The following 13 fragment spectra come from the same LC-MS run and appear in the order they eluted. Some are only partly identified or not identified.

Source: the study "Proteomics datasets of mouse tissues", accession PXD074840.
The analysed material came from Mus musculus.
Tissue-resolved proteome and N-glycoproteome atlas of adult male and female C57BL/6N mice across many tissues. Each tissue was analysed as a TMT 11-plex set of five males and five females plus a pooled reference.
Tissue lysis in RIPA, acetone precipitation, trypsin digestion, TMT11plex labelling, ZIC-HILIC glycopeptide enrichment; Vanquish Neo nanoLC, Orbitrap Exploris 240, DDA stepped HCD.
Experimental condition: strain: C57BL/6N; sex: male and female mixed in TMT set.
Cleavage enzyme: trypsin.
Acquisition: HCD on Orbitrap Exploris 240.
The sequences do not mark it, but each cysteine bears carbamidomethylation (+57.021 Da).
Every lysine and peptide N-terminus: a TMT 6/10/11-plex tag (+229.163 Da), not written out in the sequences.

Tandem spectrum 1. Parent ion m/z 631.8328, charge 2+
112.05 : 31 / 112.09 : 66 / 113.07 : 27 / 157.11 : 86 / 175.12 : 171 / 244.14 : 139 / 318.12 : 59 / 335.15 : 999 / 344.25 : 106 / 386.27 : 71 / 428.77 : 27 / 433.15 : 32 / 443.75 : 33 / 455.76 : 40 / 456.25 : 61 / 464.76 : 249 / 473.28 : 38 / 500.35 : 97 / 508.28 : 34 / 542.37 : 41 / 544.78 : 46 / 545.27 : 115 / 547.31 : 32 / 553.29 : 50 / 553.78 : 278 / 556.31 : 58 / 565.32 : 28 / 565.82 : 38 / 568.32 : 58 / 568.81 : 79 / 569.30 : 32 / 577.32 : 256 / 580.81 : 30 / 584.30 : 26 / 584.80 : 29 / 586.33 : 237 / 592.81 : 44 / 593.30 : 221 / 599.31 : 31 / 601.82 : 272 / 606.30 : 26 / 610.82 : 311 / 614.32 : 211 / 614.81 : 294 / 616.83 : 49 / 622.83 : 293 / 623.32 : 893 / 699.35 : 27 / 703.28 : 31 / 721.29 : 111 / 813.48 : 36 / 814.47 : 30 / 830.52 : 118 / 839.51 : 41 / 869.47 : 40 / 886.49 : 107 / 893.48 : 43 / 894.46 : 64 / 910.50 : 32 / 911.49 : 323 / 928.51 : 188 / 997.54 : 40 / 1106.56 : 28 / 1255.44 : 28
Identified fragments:
y(1): 175.12
y(2): 335.15
y(6): 721.29
b(1): 386.27
b(2): 542.37
b(5): 813.48
b(6): 928.51
b(6)(2+): 464.76
b(7)(2+): 544.78
y(1)-H2O: 157.11
y(2)-NH3: 318.12
y(3)-NH3: 433.15
y(6)-H2O: 703.28
b(6)-H2O: 910.50
b(6)-NH3: 911.49
b(6)-H2O(2+): 455.76
b(6)-NH3(2+): 456.25
parent-H2O(2+): 622.83
parent-NH3(2+): 623.32
imm. R-NH3: 112.09
Putative peptide: RRPSSDCR
Confidence in the match: 0.95
Other possibilities: -
Share of listed intensity explained: 50%
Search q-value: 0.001
Residues whose order the peaks leave open: P3-S5

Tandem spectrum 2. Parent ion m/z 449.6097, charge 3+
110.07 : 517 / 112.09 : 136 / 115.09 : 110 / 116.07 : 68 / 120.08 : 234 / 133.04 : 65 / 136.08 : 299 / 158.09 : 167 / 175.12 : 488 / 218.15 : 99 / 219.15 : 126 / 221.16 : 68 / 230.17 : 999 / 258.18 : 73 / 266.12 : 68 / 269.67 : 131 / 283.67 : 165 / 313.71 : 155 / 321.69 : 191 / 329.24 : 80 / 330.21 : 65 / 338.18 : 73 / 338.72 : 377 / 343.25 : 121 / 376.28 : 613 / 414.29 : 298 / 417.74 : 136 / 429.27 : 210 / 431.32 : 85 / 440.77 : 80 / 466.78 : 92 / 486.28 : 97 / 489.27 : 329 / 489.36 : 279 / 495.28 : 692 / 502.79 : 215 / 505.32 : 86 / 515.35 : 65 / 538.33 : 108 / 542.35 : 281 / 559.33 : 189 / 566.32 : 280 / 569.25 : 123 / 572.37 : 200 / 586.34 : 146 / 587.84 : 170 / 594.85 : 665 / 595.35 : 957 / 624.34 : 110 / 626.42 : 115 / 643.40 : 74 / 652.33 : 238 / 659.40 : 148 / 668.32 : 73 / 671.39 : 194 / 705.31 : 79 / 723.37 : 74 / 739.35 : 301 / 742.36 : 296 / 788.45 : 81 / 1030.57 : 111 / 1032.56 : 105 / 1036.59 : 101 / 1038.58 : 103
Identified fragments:
y(1): 376.28
y(4)(2+): 338.72
y(7)(2+): 502.79
b(1): 343.25
b(2): 414.29
b(3): 542.35
b(4): 671.39
b(7)(2+): 486.28
y(2)-NH3: 515.35
y(2)-NH3(2+): 258.18
y(3)-NH3: 572.37
y(4)-NH3: 659.40
y(4)-NH3(2+): 330.21
y(5)-NH3: 788.45
a(4): 643.40
imm. R-NH3: 112.09
cleaved tag: 230.17
Putative peptide: LAQESGRK
Confidence in the match: 0.99
Other possibilities: -
Share of listed intensity explained: 30%
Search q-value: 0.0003
Residues whose order the peaks leave open: S5-R7

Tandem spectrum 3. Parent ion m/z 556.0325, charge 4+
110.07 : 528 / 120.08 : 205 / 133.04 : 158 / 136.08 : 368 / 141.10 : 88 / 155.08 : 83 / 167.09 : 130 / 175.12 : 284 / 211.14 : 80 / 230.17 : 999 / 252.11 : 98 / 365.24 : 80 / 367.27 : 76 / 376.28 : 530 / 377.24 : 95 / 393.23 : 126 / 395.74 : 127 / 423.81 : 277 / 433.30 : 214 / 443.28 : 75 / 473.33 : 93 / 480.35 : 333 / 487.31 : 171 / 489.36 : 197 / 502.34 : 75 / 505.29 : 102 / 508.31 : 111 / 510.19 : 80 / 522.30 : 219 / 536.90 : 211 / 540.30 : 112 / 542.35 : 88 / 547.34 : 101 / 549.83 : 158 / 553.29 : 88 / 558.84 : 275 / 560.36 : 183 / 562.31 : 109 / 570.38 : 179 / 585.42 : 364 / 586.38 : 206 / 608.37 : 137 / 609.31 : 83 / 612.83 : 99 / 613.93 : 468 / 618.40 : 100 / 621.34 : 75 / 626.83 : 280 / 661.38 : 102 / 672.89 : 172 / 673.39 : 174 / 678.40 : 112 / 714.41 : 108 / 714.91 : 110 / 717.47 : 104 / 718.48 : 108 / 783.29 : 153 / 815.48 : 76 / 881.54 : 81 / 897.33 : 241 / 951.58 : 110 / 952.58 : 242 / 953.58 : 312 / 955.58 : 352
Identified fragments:
y(1): 175.12
y(4): 522.30
b(7): 815.48
b(9)(2+): 505.29
b(10)(2+): 562.31
b(11)(2+): 626.83
imm. H: 110.07
imm. C(cam): 133.04
imm. Y: 136.08
cleaved tag: 230.17
Putative peptide: VAVTGGTHGNEMCGVYLAR
Confidence in the match: 0.90
Other possibilities: -
Share of listed intensity explained: 26%
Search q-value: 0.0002
Residues whose order the peaks leave open: V1-T7, H8-G9, M12-V15, Y16-A18

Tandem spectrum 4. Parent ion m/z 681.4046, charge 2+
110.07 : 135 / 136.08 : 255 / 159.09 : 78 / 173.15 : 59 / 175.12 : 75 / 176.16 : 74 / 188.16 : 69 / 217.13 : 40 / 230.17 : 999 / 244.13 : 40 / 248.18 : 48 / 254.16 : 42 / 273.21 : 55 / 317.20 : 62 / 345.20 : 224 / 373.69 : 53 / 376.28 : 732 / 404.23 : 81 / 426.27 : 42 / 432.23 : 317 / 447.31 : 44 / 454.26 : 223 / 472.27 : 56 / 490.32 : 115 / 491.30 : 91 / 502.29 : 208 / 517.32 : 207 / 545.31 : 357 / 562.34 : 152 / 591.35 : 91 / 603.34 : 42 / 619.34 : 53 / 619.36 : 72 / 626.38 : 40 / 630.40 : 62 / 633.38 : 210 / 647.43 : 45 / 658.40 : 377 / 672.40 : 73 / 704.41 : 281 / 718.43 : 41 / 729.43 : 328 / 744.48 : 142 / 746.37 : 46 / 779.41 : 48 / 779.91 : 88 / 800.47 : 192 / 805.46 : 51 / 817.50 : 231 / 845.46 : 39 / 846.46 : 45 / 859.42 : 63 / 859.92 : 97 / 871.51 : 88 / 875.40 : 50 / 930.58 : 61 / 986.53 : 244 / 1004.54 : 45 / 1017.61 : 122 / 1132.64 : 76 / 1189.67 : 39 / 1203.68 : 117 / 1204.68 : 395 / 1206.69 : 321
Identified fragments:
y(1): 376.28
y(2): 491.30
y(3): 562.34
y(4): 633.38
y(5): 704.41
y(6): 817.50
y(7): 930.58
y(8): 1017.61
b(1): 345.20
b(2): 432.23
b(3): 545.31
b(4): 658.40
b(5): 729.43
b(6): 800.47
b(7): 871.51
b(8): 986.53
a(1): 317.20
a(2): 404.23
a(3): 517.32
a(4): 630.40
parent-H2O(2+): 672.40
cleaved tag: 230.17
Putative peptide: DSILAAADK
Confidence in the match: 0.99
Other possibilities: -
Share of listed intensity explained: 59%
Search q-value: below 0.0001
Residues whose order the peaks leave open: none

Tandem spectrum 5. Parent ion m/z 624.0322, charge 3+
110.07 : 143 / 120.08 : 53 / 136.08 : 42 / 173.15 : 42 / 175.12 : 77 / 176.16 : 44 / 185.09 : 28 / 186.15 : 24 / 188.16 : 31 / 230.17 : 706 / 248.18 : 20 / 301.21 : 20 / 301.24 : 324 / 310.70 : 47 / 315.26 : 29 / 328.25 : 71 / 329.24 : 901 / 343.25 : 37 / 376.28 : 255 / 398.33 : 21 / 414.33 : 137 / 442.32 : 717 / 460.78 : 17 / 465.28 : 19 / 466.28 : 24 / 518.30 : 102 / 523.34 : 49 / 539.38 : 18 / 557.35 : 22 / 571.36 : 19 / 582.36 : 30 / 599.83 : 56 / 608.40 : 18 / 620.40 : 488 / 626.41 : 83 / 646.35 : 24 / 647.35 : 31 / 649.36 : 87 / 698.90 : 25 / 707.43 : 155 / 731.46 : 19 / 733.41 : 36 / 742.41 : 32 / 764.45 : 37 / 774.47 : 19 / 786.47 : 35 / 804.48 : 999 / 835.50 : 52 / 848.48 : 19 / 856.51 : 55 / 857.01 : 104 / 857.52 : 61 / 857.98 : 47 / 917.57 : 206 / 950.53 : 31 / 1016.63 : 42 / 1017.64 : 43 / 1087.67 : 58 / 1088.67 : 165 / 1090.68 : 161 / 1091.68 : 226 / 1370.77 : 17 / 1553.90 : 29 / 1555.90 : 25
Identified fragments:
y(1): 175.12
y(7): 835.50
y(8): 950.53
b(1): 301.21
b(4)(2+): 460.78
b(5)(2+): 518.30
b(6)(2+): 599.83
b(7)(2+): 649.36
b(8)(2+): 698.90
b(9)(2+): 742.41
b(9)-H2O(2+): 733.41
imm. F: 120.08
imm. Y: 136.08
cleaved tag: 230.17
Putative peptide: AFKDDYVVSLVR
Confidence in the match: 0.90
Other possibilities: -
Share of listed intensity explained: 18%
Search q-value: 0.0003
Residues whose order the peaks leave open: F2-D4, L10-V11

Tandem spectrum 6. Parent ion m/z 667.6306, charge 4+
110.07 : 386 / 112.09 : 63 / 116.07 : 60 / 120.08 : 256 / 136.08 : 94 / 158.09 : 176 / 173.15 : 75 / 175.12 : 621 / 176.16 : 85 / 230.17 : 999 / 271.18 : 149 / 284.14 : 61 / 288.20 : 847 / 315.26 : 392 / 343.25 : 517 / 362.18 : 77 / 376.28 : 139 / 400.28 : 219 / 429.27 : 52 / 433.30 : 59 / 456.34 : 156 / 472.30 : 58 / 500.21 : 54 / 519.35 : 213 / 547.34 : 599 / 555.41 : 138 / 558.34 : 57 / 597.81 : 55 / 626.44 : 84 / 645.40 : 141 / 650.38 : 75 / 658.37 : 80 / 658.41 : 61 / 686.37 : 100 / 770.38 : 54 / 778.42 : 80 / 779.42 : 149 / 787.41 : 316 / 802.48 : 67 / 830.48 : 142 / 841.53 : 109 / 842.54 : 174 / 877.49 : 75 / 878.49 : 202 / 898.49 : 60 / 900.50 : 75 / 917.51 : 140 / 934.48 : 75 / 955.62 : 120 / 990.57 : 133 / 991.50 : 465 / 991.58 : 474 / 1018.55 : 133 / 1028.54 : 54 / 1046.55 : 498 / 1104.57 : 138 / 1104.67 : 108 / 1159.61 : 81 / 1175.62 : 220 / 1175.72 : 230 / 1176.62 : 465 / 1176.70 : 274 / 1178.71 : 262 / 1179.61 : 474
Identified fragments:
y(1): 376.28
y(9)(2+): 650.38
y(15)(2+): 991.58
b(2): 429.27
b(4): 686.37
b(6): 900.50
y(6)-NH3(2+): 472.30
a(4): 658.37
imm. H: 110.07
imm. R-NH3: 112.09
cleaved tag: 230.17
Putative peptide: AQQEITVQQLMAHLDSIRK
Confidence in the match: 0.55
Other possibilities: LFSVPDFVGDACKAIASRVR as its M+1 isotope [0.10]; another sequence or form [0.35]
Likely also present: ILVATNLFGR, charge 2, m/z 666.91; its peaks: y(1) 175.12, b(2) 456.34, b(3) 555.41, b(4) 626.44, y(7) 778.42, b(6) 841.53, y(8) 877.49, y(9) 990.57

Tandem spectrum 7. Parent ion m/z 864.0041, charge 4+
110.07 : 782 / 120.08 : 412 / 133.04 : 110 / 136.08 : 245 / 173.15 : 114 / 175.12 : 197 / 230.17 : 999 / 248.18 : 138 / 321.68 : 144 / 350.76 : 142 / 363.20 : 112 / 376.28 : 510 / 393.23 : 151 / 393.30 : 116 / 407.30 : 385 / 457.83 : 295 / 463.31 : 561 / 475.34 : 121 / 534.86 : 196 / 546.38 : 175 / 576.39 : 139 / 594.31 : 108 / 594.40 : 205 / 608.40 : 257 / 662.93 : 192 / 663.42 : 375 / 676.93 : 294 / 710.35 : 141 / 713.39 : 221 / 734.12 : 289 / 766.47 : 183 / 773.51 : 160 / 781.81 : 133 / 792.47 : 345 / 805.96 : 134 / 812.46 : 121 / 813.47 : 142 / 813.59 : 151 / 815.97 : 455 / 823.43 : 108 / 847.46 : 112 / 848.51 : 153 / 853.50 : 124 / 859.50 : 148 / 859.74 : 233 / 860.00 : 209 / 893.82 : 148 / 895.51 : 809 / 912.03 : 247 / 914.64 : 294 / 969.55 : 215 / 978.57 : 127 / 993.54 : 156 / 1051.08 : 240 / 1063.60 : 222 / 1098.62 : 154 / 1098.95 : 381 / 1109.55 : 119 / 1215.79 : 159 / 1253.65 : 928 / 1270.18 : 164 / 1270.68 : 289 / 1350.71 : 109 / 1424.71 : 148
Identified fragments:
y(1): 175.12
y(3): 363.20
y(6): 710.35
y(7): 823.43
y(9): 993.54
y(11): 1253.65
y(12)(2+): 805.96
y(14)(2+): 912.03
y(15)(2+): 969.55
y(16)(2+): 1051.08
y(20)(2+): 1270.18
b(2)(2+): 350.76
b(3): 813.59
b(3)(2+): 407.30
b(4): 914.64
b(4)(2+): 457.83
b(6)(2+): 534.86
b(7): 1215.79
b(7)(2+): 608.40
b(8)(2+): 676.93
b(10)(2+): 815.97
b(13)(3+): 734.12
b(14)(3+): 766.47
y(13)-H2O(2+): 853.50
parent-H2O(4+): 859.50
parent-NH3(4+): 859.74
imm. H: 110.07
imm. F: 120.08
imm. Y: 136.08
cleaved tag: 230.17
parent-NH3(4+) M+1: 860.00
y(20)(2+) M+1: 1270.68
Putative peptide: KLLTPGFHYDVLKPYVAIFAESTR
Confidence in the match: 0.99
Other possibilities: -
Share of listed intensity explained: 58%
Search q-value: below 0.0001
Residues whose order the peaks leave open: K1-L2, P5-G6, V11-L12, V16-A17, F19-E21, S22-T23

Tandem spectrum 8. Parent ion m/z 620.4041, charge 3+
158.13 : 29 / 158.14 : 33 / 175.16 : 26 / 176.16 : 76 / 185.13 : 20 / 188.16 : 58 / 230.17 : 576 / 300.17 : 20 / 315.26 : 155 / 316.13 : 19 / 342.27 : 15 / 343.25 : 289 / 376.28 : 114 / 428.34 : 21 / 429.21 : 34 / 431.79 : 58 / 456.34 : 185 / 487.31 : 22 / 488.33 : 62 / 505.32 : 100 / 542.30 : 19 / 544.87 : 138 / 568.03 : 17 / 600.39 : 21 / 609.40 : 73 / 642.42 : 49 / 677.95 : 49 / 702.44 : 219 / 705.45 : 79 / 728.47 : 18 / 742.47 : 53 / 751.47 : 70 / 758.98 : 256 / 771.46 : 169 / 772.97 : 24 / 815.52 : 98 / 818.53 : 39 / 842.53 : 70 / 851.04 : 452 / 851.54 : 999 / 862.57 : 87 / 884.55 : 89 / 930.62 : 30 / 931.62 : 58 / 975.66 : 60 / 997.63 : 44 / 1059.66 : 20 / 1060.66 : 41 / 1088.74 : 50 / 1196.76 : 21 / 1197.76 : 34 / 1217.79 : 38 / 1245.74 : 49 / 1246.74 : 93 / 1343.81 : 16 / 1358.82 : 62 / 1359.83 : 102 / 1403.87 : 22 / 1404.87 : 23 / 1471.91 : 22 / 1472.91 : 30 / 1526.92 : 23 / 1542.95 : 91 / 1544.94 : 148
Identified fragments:
y(1): 376.28
y(2): 505.32
y(3): 862.57
y(3)(2+): 431.79
y(4): 975.66
y(4)(2+): 488.33
y(5): 1088.74
y(5)(2+): 544.87
y(6): 1217.79
y(6)(2+): 609.40
y(7): 1403.87
y(7)(2+): 702.44
y(8)(2+): 758.98
b(1): 343.25
b(2): 456.34
b(3): 642.42
b(4): 771.46
b(5): 884.55
b(6): 997.63
b(7)(2+): 677.95
b(8)(2+): 742.47
y(2)-H2O: 487.31
y(6)-H2O(2+): 600.39
a(1): 315.26
a(2): 428.34
int IWE: 429.21
int IWEL: 542.30
cleaved tag: 230.17
y(7) M+1: 1404.87
Putative peptide: IIWELIKEK
Confidence in the match: 0.99
Other possibilities: -
Share of listed intensity explained: 51%
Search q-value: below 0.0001
Residues whose order the peaks leave open: none

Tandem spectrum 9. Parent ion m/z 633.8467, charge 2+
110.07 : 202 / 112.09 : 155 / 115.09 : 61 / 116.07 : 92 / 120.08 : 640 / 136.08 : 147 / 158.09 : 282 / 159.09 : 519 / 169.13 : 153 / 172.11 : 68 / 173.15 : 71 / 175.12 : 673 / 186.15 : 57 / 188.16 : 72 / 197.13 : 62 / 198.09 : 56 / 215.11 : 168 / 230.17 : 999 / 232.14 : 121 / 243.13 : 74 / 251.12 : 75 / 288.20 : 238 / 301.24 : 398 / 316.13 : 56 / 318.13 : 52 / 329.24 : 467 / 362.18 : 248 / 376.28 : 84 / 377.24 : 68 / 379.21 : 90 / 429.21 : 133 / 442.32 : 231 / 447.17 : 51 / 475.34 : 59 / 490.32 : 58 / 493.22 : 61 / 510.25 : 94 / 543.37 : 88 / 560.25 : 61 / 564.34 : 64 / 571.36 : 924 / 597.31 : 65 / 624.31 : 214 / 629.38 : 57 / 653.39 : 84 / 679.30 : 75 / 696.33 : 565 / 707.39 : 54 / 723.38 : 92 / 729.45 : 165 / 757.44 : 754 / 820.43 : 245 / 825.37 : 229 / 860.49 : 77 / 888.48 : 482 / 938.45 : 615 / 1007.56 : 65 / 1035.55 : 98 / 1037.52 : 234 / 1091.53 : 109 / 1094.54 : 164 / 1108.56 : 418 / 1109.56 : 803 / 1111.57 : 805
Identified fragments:
y(1): 175.12
y(2): 232.14
y(3): 379.21
y(4): 510.25
y(5): 696.33
y(6): 825.37
y(7): 938.45
b(1): 329.24
b(2): 442.32
b(3): 571.36
b(4): 757.44
b(5): 888.48
b(6): 1035.55
y(1)-NH3: 158.09
y(2)-NH3: 215.11
y(3)-NH3: 362.18
y(4)-NH3: 493.22
y(5)-NH3: 679.30
a(1): 301.24
a(3): 543.37
a(4): 729.45
a(5): 860.49
a(6): 1007.56
int LE: 243.13
int EW: 316.13
int WM: 318.13
int LEW: 429.21
int EWM: 447.17
int LEWM: 560.25
imm. R-NH3: 112.09
imm. F: 120.08
imm. W: 159.09
cleaved tag: 230.17
Putative peptide: VLEWMFGR
Confidence in the match: 0.99
Other possibilities: -
Share of listed intensity explained: 66%
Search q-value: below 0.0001
Residues whose order the peaks leave open: none

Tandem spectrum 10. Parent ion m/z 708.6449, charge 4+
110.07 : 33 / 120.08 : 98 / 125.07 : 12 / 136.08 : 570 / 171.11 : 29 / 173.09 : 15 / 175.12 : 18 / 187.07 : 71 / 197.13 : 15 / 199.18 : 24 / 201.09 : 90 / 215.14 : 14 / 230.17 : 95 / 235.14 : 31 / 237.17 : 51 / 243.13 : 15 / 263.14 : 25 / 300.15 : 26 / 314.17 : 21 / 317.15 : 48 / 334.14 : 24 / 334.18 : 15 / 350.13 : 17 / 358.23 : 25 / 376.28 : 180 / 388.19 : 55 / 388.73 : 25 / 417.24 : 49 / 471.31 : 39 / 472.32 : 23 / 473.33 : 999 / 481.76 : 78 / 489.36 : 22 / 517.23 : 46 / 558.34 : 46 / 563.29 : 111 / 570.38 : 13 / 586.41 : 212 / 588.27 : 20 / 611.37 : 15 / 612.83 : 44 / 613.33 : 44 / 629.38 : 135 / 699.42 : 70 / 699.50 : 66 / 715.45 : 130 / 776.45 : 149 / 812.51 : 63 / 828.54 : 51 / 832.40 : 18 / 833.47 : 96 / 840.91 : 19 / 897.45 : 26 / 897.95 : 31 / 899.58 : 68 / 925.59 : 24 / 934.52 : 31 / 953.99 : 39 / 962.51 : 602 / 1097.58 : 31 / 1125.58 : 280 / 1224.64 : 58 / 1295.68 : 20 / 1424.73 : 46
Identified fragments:
y(1): 175.12
y(13)(2+): 840.91
y(14)(2+): 897.45
y(15)(2+): 953.99
b(4): 570.38
b(5): 699.42
b(6): 812.51
b(7): 925.59
y(13)-NH3(2+): 832.40
imm. H: 110.07
cleaved tag: 230.17
y(14)(2+) M+1: 897.95
Putative peptide: GLLGELILLQQQIQEHEEEARR
Confidence in the match: 0.90
Other possibilities: -
Share of listed intensity explained: 8%
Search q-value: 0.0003
Residues whose order the peaks leave open: G1-G4, Q10-R21
Likely also present: QLSAFGEYVAEILPK, charge 3, m/z 708.41; its peaks: y(1) 376.28, b(2) 471.31, y(2) 473.33, b(3) 558.34, y(3) 586.41, b(4) 629.38, y(4) 699.50, b(5) 776.45, y(5) 828.54, b(6) 833.47, y(6) 899.58, b(7) 962.51, b(8) 1125.58, b(9) 1224.64, b(10) 1295.68, b(11) 1424.73

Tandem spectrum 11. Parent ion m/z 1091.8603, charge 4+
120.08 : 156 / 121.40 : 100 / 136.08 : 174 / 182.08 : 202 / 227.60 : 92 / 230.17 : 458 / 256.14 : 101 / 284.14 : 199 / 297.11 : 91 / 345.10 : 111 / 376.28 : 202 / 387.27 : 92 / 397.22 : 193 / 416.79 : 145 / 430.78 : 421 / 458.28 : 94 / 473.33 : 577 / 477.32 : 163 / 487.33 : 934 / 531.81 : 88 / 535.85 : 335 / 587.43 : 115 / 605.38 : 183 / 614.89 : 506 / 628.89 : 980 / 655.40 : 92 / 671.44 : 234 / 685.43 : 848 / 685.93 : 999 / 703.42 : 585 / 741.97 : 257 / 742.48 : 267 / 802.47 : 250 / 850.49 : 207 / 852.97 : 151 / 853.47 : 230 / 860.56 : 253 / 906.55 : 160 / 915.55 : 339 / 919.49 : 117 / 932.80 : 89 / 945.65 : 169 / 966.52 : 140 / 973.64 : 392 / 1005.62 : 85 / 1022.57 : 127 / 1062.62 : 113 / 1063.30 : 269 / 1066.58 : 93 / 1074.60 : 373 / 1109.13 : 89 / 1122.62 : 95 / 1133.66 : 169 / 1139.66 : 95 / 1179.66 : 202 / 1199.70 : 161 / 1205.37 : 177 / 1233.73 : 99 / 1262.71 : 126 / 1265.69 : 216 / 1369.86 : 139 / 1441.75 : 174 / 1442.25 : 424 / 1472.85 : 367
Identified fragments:
y(1): 182.08
y(2): 297.11
y(21)(2+): 1441.75
b(1): 587.43
b(3)(2+): 387.27
b(4): 860.56
b(4)(2+): 430.78
b(5): 973.64
b(5)(2+): 487.33
b(6)(2+): 535.85
b(7)(2+): 628.89
b(8): 1369.86
b(8)(2+): 685.43
b(9)(2+): 741.97
a(5): 945.65
int GDGD: 345.10
int LPW: 397.22
int EAKP: 655.40
int PYWKD: 919.49
imm. Y: 136.08
cleaved tag: 230.17
b(8)(2+) M+1: 685.93
b(9)(2+) M+1: 742.48
y(21)(2+) M+1: 1442.25
Putative peptide: KVSSLPWLLPYWKDVEEAKPELSLLGDGDY
Confidence in the match: 0.90
Other possibilities: -
Share of listed intensity explained: 51%
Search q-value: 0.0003
Residues whose order the peaks leave open: V2-S3, P10-G28

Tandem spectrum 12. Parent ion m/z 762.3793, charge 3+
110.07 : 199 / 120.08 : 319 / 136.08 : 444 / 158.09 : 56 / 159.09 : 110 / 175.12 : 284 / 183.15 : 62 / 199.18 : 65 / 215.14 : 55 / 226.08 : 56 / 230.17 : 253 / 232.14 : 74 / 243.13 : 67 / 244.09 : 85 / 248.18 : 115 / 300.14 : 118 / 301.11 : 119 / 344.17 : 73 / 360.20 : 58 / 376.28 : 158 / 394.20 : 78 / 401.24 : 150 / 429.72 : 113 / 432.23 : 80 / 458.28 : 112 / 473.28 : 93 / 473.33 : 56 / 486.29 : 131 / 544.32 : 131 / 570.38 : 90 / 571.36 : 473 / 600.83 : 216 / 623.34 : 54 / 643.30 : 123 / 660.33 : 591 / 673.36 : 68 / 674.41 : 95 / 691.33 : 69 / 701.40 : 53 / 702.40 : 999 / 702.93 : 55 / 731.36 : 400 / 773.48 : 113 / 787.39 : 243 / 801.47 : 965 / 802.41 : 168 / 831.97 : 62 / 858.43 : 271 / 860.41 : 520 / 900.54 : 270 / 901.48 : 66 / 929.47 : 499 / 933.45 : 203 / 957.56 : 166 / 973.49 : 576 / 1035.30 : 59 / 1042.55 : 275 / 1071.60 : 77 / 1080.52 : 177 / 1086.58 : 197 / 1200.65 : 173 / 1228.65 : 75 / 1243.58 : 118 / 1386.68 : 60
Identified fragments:
y(1): 175.12
y(2): 232.14
y(3): 360.20
y(4): 473.28
y(5): 544.32
y(6): 673.36
y(7): 802.41
y(8): 933.45
y(9): 1080.52
y(10): 1243.58
y(16)(3+): 643.30
b(2): 486.29
b(4): 787.39
b(5): 858.43
b(6): 929.47
b(7): 1042.55
y(1)-NH3: 158.09
a(6): 901.48
imm. F: 120.08
imm. Y: 136.08
imm. W: 159.09
cleaved tag: 230.17
Putative peptide: QQWDAAIYFMEEALQGR
Confidence in the match: 0.99
Other possibilities: -
Share of listed intensity explained: 34%
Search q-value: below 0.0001
Residues whose order the peaks leave open: W3-D4
Likely also present: DILMVVGNEIIEAPMAWR, charge 3, m/z 762.74; its peaks: y(3) 432.23, b(2) 458.28, b(3) 571.36, y(5) 660.33, b(4) 702.40, y(6) 731.36, b(5) 801.47, y(7) 860.41, b(6) 900.54, b(7) 957.56, y(8) 973.49, b(8) 1071.60, y(9) 1086.58, b(9) 1200.65, y(12) 1386.68

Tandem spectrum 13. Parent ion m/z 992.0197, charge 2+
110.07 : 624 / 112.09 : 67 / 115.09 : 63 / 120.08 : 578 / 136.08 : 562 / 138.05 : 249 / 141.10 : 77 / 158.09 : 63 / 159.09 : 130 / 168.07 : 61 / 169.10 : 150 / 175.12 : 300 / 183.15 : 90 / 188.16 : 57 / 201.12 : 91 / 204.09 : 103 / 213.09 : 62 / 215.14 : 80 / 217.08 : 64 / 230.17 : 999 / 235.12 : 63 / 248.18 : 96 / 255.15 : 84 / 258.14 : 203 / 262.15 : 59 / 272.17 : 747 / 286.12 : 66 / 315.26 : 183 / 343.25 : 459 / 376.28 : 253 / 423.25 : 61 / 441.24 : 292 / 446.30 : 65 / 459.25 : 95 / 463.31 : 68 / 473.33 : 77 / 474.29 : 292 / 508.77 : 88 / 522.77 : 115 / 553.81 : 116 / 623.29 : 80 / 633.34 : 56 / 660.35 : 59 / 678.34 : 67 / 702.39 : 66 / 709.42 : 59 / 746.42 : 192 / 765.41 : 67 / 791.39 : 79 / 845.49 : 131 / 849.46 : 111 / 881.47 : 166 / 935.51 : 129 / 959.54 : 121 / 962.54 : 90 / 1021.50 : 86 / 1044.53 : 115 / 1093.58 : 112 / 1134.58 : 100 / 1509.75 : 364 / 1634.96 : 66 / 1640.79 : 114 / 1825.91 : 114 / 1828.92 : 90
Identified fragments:
y(1): 175.12
y(2): 262.15
y(6): 660.35
y(7): 791.39
y(9): 1021.50
y(10): 1134.58
y(13): 1509.75
y(14): 1640.79
b(1): 343.25
b(2): 474.29
b(4): 702.39
b(5): 849.46
b(6): 962.54
b(7): 1093.58
y(1)-NH3: 158.09
a(1): 315.26
a(2): 446.30
int MPG: 286.12
imm. R-NH3: 112.09
imm. F: 120.08
cleaved tag: 230.17
Putative peptide: LMPMFLMVMPGMISR
Confidence in the match: 0.99
Other possibilities: -
Share of listed intensity explained: 41%
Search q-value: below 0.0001
Residues whose order the peaks leave open: P3-M4, P10-I13